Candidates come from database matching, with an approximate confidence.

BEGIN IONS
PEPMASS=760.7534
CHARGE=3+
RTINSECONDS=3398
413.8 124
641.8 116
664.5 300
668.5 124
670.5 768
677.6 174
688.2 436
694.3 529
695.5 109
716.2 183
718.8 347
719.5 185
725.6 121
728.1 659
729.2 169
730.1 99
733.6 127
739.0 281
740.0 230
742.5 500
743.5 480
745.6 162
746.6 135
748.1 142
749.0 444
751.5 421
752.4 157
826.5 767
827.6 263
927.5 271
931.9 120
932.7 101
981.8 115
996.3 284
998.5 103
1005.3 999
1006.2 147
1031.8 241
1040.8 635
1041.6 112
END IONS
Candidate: SIAPVASQLKDGDATPIVVVDGK
Estimated probability: 90%
Next best: none found
Formula: C100H170N26O34; Calculated monoisotopic mass: 2279.2373 Da; Mass error: +0.5 ppm; Share of listed intensity explained: 49%; Cleavages seen: 7 of 22; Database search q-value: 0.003; Source protein: Precursor of the S-layer proteins (slpA, Q183M8); Residues whose order the peaks leave open: S1-I2, P4-D13, P16-V19, D21-K23
Fragment ions:
mz,ion
826.5,y8
413.8,y8^2
927.5,y9 +T
998.5,y10 +A
1005.3,y20^2
670.5,y20^3
1040.8,y21^2 +A
694.3,y21^3
641.8,b13^2
677.6,b14^2 +A
728.1,b15^2 +T
931.9,b19^2
981.8,b20^2 +V
668.5,b14-18^2
827.6,y8+i

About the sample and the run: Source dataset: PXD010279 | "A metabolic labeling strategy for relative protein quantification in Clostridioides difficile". Source organism: Clostridioides difficile 630. Sample details: strain: 630Δerm; material: cells; extract: cytosolic protein fraction; medium: brain heart infusion (BHI) complex medium; time: late exponential phase; internal standard: 15N-labelled cells grown on 15N-CDCM. Digestion enzyme: trypsin. Fragmentation by CID; spectra measured on LTQ Orbitrap Velos. Low-resolution MS/MS; allow 0.5 m/z on fragment masses.